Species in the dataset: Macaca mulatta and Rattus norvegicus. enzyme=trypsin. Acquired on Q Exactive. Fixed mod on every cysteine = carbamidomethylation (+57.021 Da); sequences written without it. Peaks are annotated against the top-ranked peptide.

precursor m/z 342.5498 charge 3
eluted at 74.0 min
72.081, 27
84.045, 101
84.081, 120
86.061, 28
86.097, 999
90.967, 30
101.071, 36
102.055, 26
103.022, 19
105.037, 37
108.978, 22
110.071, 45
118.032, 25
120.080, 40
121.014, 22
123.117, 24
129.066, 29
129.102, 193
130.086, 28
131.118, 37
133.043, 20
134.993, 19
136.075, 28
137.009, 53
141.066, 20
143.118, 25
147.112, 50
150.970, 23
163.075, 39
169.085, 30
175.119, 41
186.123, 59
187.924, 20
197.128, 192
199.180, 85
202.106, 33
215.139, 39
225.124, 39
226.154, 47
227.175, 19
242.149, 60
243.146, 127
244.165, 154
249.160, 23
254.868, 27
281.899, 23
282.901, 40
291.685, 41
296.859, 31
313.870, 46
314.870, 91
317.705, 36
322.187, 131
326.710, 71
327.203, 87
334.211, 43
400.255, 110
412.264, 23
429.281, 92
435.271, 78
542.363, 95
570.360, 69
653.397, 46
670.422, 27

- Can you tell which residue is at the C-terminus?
  Lysine, K.

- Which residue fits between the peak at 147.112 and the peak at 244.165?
  Subtraction gives 97.053, which matches the residue mass of proline (P) (97.053).

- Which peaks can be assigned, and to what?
  147.112,y1 +K
244.165,y2 +P
429.281,y4 +GK
542.363,y5 +L
670.422,y6 +Q
129.102,y1-H2O
130.086,y1-NH3
226.154,y2-H2O
653.397,y6-NH3
327.203,y6-NH3++
225.124,b2-H2O
102.055,a1
215.139,a2
84.045,immonium E-H2O
84.081,immonium K-NH3
86.097,immonium L/I
101.071,immonium Q

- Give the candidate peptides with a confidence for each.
  ELIQLGKPK
Conf.: secure

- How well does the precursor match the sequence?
  Compared with the calculated m/z (342.5500), the error amounts to -0.5 ppm.